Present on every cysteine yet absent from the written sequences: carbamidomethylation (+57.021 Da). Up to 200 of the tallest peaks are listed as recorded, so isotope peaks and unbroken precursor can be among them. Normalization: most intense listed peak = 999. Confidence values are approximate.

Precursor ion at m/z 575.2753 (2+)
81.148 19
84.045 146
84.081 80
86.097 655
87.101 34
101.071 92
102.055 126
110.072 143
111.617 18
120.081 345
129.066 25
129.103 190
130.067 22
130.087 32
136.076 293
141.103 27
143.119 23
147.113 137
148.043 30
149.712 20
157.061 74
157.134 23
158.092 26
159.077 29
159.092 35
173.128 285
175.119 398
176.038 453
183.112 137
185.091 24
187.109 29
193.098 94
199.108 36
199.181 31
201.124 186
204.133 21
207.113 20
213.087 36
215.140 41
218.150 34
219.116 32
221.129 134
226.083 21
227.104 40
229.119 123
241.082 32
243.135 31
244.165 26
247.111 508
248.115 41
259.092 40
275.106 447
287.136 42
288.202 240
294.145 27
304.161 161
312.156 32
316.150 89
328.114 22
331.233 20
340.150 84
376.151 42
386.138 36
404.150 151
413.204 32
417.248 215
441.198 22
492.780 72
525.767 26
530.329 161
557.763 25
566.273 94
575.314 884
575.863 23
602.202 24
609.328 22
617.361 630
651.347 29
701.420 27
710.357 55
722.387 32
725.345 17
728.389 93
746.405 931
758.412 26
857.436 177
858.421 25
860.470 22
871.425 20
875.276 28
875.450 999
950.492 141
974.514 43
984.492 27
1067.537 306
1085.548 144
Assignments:
y1 175.119
y2 304.161
y3 417.248
y4 530.329
y5 617.361
y6 746.405
y7 875.450
y8 974.514
b1 176.038
b2 275.106
b3 404.150
y1-NH3 158.092
y2-NH3 287.136
y6-H2O 728.389
y7-H2O 857.436
y7-NH3 858.421
b3-CH4SO 340.150
b3-H2O 386.138
a1 148.043
a2 247.111
a3 376.151
p-H2O++ 566.273
internal-SL-CO 173.128
internal-SL-H2O 183.112
internal-SL 201.124
internal-LE-CO 215.140
internal-VE 229.119
internal-EE-H2O 241.082
internal-LE 243.135
internal-EE 259.092
immonium E-H2O 84.045
immonium L/I 86.097
immonium E 102.055
immonium L/I iso1 87.101
a2 iso1 248.115
Best hit: [Formyl]-M[Oxidation]VEESLLER (0.90)
Modifications: formylation on the N-terminus and oxidation on M1
Chemical formula: C47H80N12O19S
Intensity explained: 62%
Bonds covered: 8 of 8
Protein match: NADH-cytochrome b5 reductase (SMACR_08879, A0A8S9A0G8)
Organism: Sordaria macrospora
Residues whose order the peaks leave open: none

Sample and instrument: Organism of origin: Sordaria macrospora. Conditions of this sample: material: mycelium; medium: biomalt maize medium (BMM), liquid; time: 3 days growth; extract: anti-TagRFP-T pulldown, in-gel tryptic digest. For digestion, trypsin was used. The measurements were made on Q Exactive HF. Charge deconvolution was applied to those fragments whose charge was readable.